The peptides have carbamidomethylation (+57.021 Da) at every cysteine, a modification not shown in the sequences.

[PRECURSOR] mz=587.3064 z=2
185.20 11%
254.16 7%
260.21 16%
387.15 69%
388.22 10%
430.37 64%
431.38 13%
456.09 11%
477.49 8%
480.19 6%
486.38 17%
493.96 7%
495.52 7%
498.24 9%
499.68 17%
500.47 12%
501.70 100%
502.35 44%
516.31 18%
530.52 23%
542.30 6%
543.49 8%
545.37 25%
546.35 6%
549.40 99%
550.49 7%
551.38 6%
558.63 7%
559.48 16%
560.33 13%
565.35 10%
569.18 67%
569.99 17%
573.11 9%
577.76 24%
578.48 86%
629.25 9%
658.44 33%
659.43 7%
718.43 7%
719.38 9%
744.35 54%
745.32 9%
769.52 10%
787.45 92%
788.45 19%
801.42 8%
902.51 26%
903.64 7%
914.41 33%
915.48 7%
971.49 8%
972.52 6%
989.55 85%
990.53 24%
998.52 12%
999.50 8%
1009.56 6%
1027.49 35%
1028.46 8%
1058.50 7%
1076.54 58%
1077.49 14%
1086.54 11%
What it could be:
1. PSSDELDGIIK [0.99]
Precursor error: +4.9 ppm; Intensity explained: 62%; Bonds covered: 10 of 10; Peptide ends: one end was not made by the enzyme; Order taken from the database: none
Ion assignments:
y7 787.45
prec-H2O 2+ 578.48
y9 989.55
b4 387.15
y4 430.37
y10 1076.54
b7 744.35
b10 1027.49
y6 658.44
b9 914.41
y8 902.51
y5 545.37
y9 M+1 990.53
y7 M+1 788.45
b5 516.31
y9-H2O 2+ 486.38
y2 260.21
y10 M+1 1077.49
y4 M+1 431.38
b2 185.20
y7-H2O 769.52
b4 M+1 388.22
b5-H2O 498.24
b6 629.25
b7 M+1 745.32
b10 M+1 1028.46
y9-H2O 971.49
b8 801.42
b9 M+1 915.48
y9 2+ 495.52
b3-H2O 254.16
y10-H2O 1058.50
y6 M+1 659.43
y8 M+1 903.64
y5 M+1 546.35
b10-H2O 1009.56

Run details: Sample conditions: run type: standard; material: synthetic tryptic peptide pool. The mass spectrometer used was Orbitrap Fusion ETD, with CID as the fragmentation method. Expect fragment mass errors of up to 0.5 m/z. Sample: chemically synthesised peptides.